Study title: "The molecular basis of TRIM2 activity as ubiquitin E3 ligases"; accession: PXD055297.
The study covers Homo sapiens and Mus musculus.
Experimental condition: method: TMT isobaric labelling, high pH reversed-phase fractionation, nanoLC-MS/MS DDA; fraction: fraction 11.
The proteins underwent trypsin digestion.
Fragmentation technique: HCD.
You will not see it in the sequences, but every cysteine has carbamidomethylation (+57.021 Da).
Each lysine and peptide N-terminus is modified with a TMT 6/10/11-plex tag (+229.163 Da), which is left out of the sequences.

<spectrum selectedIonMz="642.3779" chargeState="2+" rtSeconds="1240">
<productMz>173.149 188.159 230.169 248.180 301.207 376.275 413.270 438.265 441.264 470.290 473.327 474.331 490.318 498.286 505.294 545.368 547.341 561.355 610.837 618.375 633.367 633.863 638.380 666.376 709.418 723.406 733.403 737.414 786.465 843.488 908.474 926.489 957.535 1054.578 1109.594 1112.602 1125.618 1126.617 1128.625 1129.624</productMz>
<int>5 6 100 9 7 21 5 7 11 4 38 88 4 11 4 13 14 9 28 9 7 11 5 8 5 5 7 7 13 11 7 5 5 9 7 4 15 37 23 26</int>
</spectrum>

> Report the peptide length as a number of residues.
The peptide has 9 residues.

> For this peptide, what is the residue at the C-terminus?
It is lysine (K).

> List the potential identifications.
PNGPAAGNK
Reliability: 0.99

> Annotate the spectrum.
intact tag at 230.169; y1 at 376.275; a2 at 413.270; b2 at 441.264; a3 at 470.290; y2 at 490.318; b3 at 498.286; y3 at 547.341; y4 at 618.375; p-H2O²⁺ at 633.367; p-NH3²⁺ at 633.863; a5 at 638.380; b5 at 666.376; a6 at 709.418; b6 at 737.414; y6 at 786.465; y7 at 843.488; b8 at 908.474; y8 at 957.535

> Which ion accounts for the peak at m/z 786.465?
The ion y6 accounts for m/z 786.465: the last 6 residues (PAAGNK), charge 1+.

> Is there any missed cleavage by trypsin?
No missed sites.

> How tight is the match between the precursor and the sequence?
Since the calculated m/z is 642.3772, the error works out to +1.0 ppm.